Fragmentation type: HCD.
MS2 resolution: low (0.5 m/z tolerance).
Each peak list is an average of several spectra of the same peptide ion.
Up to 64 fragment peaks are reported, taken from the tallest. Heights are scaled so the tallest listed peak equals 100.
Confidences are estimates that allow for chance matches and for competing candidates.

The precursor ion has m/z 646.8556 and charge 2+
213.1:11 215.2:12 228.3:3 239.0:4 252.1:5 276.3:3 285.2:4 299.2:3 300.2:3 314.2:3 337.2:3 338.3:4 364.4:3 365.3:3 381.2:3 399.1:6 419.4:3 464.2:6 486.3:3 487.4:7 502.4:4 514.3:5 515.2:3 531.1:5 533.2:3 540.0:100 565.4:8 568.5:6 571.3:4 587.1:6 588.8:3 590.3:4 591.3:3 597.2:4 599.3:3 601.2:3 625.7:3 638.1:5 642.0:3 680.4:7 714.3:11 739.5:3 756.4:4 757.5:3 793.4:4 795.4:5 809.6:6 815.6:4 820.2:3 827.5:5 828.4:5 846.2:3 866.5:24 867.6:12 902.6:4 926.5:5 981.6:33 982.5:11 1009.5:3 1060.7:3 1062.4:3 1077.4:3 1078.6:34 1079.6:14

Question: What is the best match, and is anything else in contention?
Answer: LTPDADDTVL(+6.02)VK - near certain

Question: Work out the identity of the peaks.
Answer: b2 215.2 | y2-H2O 228.3 | y3 365.3 | y10(2+) 540.0 | y5 565.4 | y11(2+) 590.3 | y6 680.4 | y7 795.4 | y8 866.5 | y8 iso1 867.6 | y9 981.6 | y9 iso1 982.5 | y10 1078.6 | y10 iso1 1079.6

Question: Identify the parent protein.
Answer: Enterobactin synthase component B (entB, P0ADI4), residues 112 to 123.

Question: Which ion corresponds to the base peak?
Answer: The ion observed at m/z 540.0 is y10(2+). It represents the last 10 residues (PDADDTVLVK), charge 2+.

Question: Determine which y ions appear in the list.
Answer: y3, y5, y6, y7, y8, y9, y10 and y11.